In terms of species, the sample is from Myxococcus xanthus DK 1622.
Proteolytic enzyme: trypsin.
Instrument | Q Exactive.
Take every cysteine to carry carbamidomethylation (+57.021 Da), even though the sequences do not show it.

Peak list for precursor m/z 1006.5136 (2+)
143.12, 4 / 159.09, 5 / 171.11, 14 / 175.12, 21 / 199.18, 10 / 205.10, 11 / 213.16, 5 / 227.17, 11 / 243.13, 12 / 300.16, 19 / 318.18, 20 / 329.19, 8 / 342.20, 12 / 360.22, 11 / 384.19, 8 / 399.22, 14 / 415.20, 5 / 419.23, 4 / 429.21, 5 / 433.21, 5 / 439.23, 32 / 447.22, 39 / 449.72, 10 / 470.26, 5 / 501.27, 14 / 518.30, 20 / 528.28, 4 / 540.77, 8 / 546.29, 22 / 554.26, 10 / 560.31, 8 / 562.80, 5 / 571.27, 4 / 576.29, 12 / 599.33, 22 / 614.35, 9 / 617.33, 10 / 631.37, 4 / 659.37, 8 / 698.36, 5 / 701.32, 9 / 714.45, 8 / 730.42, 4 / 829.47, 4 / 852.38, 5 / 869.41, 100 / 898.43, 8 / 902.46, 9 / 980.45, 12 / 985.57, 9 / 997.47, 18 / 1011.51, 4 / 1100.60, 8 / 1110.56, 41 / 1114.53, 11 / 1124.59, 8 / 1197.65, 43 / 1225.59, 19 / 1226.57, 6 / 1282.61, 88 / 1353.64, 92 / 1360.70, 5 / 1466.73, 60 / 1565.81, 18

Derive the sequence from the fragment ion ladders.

The precursor at m/z 1006.5136 with charge 2+ has a neutral mass of 2011.013 Da.

y ions: C-terminus first, starting mass water plus a proton (19.018):
y1 175.12: +156.10 = R
y3 439.23: +264.11 = a gap, perhaps T + Y
y4 554.26: +115.03 = D
y5 701.32: +147.06 = F
y7 869.41: +168.09 = a gap, perhaps A + P
y8 997.47: +128.06 = Q
y9 1110.56: +113.09 = L/I
y10 1225.59: +115.03 = D
y11 1282.61: +57.02 = G
y12 1353.64: +71.03 = A
y13 1466.73: +113.09 = L/I
y14 1565.81: +99.08 = V
Taking the last y ion from MH+ leaves 446.21 = residues left unassigned

b series | from N-terminus | start H+ (1.007):
b2 205.10: +204.09 = a gap, perhaps F + G
b3 318.18: +113.08 = L/I
b4 447.22: +129.04 = E
b5 546.29: +99.07 = V
b6 659.37: +113.08 = L/I
b7 730.42: +71.05 = A
b9 902.46: +172.04 = a gap, perhaps D + G

The steps fix [204.09]LEVLAGDLQ[168.09]FD[264.11]R, where a mass stands for residues that they leave open. L is written for L/I.

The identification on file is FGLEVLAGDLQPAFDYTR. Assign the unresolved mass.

204.09 Da is FG, whose residues add up to 204.090.
168.09 Da is PA, whose residues add up to 168.090.
264.11 Da is YT, whose residues add up to 264.111.
The peptide's calculated mass is 2011.005 Da.

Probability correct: 99%
Fragment ions: int. GL-CO = 143.12, int. GL = 171.11, y1 = 175.12, b2 = 205.10, int. VL = 213.16, int. LE = 243.13, int. GLE = 300.16, b3 = 318.18, int. LEV = 342.20, int. GLEV = 399.22, a4 = 419.23, b4-H2O = 429.21, y3 = 439.23, b4 = 447.22, b5-H2O = 528.28, b5 = 546.29, y4 = 554.26, b6 = 659.37, y5 = 701.32, b7 = 730.42, y7-NH3 = 852.38, y7 = 869.41, b9 = 902.46, y8-NH3 = 980.45, y8 = 997.47, y9 = 1110.56, y10 = 1225.59, y11 = 1282.61, y12 = 1353.64, y13 = 1466.73, y14 = 1565.81